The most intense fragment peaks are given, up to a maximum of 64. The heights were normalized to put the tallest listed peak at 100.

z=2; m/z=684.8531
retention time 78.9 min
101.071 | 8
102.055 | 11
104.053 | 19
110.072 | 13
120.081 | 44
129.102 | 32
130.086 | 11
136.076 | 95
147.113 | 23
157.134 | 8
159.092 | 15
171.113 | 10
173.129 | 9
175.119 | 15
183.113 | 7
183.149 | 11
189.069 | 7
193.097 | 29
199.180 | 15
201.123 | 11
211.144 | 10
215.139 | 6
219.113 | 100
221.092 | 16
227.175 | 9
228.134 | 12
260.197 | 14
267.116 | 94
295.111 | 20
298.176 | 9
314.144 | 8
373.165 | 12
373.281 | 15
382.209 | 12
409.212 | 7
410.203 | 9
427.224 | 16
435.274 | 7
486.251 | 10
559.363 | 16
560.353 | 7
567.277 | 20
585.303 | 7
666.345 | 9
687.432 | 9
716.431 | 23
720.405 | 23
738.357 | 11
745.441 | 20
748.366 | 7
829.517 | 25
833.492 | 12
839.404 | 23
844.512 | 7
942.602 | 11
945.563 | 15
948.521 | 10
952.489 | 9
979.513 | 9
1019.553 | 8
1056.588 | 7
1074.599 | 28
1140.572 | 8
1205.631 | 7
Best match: YMETVWWLLK
Conf.: 0.99
Theoretical neutral mass: 1367.6948 Da; Precursor mass error: -2.3 ppm; Share of listed intensity explained: 42%; Residues the ladder does not order: none
Identified fragments:
m/z 102.055: imm E
m/z 104.053: imm M
m/z 129.102: y1-18
m/z 130.086: y1-17
m/z 136.076: imm Y
m/z 147.113: y1
m/z 159.092: imm W
m/z 260.197: y2
m/z 267.116: a2
m/z 295.111: b2
m/z 373.281: y3
m/z 486.251: int WWL
m/z 559.363: y4
m/z 745.441: y5
m/z 844.512: y6
m/z 945.563: y7
m/z 1056.588: y8-18
m/z 1074.599: y8
m/z 1205.631: y9

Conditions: Derived from Maribacter sp. MAR_2009_72. Sample details: strain: MAR_2009_72 (DSM 29384); material: cells; medium: HaHa_100V with 0.3 g/L casamino acids; treatment: galactose; dose: 2 g/L; time: harvest at OD600 0.25. Digestion of the proteins employed trypsin. Instrument: Q Exactive HF (fragmentation by HCD).